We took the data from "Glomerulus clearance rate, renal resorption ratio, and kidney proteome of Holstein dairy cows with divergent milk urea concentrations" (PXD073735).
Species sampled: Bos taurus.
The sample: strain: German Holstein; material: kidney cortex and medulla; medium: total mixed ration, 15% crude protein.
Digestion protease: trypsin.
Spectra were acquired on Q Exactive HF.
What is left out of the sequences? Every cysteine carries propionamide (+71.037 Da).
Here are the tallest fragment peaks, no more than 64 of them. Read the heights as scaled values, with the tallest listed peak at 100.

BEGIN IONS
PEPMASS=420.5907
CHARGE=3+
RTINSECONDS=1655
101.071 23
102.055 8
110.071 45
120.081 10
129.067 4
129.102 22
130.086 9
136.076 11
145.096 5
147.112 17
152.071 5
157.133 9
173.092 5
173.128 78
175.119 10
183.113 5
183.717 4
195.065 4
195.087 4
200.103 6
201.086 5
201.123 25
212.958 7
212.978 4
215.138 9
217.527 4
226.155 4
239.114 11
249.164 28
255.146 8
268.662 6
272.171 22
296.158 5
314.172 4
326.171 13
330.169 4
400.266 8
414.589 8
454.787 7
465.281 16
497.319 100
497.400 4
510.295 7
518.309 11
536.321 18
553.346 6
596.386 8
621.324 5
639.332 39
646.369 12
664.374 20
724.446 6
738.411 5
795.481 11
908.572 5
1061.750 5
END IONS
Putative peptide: HTLIAQVPKPR
Confidence: 99%
Mods: none; Theoretical neutral mass: 1258.7510 Da; Mass error: -0.6 ppm; Share of listed intensity explained: 54%; Backbone bonds with an ion: 9 of 10; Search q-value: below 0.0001; Species: Bos taurus; Precursor neutral mass: 1258.750 Da; Residues the ladder does not order: H1-T2
Peak identities:
y1: 175.119
y2: 272.171
y3: 400.266
y4: 497.319
y4++: 249.164
y5: 596.386
y6: 724.446
y7: 795.481
y8: 908.572
y8++: 454.787
b2: 239.114
b4: 465.281
b5: 536.321
b5++: 268.662
b6: 664.374
y2-NH3: 255.146
b5-H2O: 518.309
b6-H2O: 646.369
p-H2O+++: 414.589
AQ internal: 200.103
TL internal: 215.138
PK internal: 226.155
immonium Q: 101.071
immonium H: 110.071